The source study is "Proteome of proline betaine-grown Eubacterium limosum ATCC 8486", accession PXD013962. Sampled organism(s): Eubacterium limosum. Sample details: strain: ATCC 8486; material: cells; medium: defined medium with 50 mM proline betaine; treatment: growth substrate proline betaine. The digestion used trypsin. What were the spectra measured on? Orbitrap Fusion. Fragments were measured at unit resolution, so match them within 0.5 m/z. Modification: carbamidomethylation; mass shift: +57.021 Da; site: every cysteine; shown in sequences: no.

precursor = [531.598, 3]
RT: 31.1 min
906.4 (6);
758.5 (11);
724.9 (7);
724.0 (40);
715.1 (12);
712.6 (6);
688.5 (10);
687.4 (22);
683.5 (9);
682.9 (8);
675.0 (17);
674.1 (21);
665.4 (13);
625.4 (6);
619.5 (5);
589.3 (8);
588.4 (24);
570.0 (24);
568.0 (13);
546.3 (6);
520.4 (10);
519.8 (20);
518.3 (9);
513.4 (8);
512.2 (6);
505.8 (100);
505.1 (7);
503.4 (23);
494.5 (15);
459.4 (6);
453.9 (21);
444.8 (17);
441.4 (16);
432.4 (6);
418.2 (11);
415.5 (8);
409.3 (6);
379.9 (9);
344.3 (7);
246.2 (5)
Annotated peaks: 246.2 is y2 +VK; 588.4 is y5 +ENV; 687.4 is y6 +V; 758.5 is y7 +A; 379.9 is y7 2+; 415.5 is y8 2+ +A; 682.9 is y13 2+; 418.2 is b8 2+; 906.4 is b9 +A; 453.9 is b9 2+; 503.4 is b10 2+ +V; 724.0 is b14 2+; 512.2 is b5-H2O; 409.3 is b8-H2O 2+; 444.8 is b9-H2O 2+; 494.5 is b10-H2O 2+; 715.1 is b14-H2O 2+; 568.0 is y11 2+ or b11 2+; 665.4 is b13-H2O 2+ or a6; 674.1 is y13-H2O 2+ or b13 2+; 589.3 is y5 isotope; 688.5 is y6 isotope
Matches:
  EVDDAYAAAVENVVK (prob. 0.99)
Mods: none
Elemental formula: C69H109N17O26
Theoretical neutral mass: 1591.7730 Da
Share of listed intensity explained: 53%
Bond coverage: 7 of 14
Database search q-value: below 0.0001
From protein: Phosphoglucomutase (B2M23_05965, A0AAC9W2L6)
Protein positions: 205-219
Taxon: Eubacterium limosum
Observed mass: 1591.772 Da